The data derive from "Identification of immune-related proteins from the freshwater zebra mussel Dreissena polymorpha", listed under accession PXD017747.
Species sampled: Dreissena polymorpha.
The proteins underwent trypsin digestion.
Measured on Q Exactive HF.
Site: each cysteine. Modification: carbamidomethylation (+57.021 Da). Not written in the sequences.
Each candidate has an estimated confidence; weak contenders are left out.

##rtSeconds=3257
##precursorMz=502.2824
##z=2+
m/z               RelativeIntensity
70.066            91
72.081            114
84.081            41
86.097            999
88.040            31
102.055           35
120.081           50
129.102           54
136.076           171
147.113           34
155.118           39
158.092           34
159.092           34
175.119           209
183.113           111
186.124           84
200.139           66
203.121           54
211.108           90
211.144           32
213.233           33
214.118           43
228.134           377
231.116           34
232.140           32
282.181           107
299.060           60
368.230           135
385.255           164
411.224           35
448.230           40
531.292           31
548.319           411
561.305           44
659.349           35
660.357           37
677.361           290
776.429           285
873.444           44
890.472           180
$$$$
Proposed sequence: INVEYPLR
Reliability: high
Modified residues: none; Precursor mass error: +0.4 ppm; Cleavages seen: 6 of 7
Fragment ions:
  70.066 imm. P
  72.081 imm. V
  86.097 imm. L/I
  102.055 imm. E
  136.076 imm. Y
  158.092 y1-NH3
  175.119 y1
  186.124 internal-NV-CO
  200.139 a2
  211.108 b2-NH3
  211.144 internal-PL
  214.118 internal-NV
  228.134 b2
  368.230 y3-NH3
  385.255 y3
  531.292 y4-NH3
  548.319 y4
  659.349 y5-H2O
  677.361 y5
  776.429 y6
  873.444 y7-NH3
  890.472 y7